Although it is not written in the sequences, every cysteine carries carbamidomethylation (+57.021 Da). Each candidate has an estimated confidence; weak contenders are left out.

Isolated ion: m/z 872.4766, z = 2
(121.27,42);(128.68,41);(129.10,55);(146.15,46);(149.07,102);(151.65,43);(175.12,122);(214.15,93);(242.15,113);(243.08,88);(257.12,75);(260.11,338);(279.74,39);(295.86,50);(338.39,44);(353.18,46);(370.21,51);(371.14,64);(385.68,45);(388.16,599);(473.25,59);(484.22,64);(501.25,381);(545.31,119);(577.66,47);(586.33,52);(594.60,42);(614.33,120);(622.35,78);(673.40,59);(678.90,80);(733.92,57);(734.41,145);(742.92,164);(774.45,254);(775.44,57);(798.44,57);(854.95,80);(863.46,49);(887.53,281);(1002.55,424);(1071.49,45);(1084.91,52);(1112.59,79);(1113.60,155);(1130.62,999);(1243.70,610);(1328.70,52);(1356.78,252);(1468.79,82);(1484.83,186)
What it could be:
- MQQLIQDITKEQLR	99%
Mods: none
Chemical formula: C74H130N22O24S
Error: +2.1 ppm
Backbone bonds with an ion: 11 of 13
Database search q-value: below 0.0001
Protein match: Large ribosomal subunit protein bL19 (rplS, A0ABM5LW99)
Protein positions: 1-14
Species: Bacillus atrophaeus
Labelled peaks:
(121.27,42) [?];(128.68,41) [?];(129.10,55) [?];(146.15,46) [?];(149.07,102) [?];(151.65,43) [?];(175.12,122) [y1];(214.15,93) [internal QL-CO];(242.15,113) [internal QL];(243.08,88) [b2-NH3];(257.12,75) [internal QQ];(260.11,338) [b2];(279.74,39) [?];(295.86,50) [?];(338.39,44) [?];(353.18,46) [?];(370.21,51) [?];(371.14,64) [b3-NH3];(385.68,45) [?];(388.16,599) [b3];(473.25,59) [a4];(484.22,64) [b4-NH3];(501.25,381) [b4];(545.31,119) [y4];(577.66,47) [?];(586.33,52) [?];(594.60,42) [?];(614.33,120) [b5];(622.35,78) [y10++];(673.40,59) [y5];(678.90,80) [y11++];(733.92,57) [y12-H2O++];(734.41,145) [y12-NH3++];(742.92,164) [y12++];(774.45,254) [y6];(775.44,57) [?];(798.44,57) [y13-NH3++];(854.95,80) [?];(863.46,49) [precursor-H2O++];(887.53,281) [y7];(1002.55,424) [y8];(1071.49,45) [?];(1084.91,52) [?];(1112.59,79) [y9-H2O];(1113.60,155) [y9-NH3];(1130.62,999) [y9];(1243.70,610) [y10];(1328.70,52) [b11];(1356.78,252) [y11];(1468.79,82) [?];(1484.83,186) [y12]

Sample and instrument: The sample derives from Bacillus atrophaeus ATCC 9372. The protein sample was treated with trypsin for digestion. Acquisition was done on Q Exactive HF.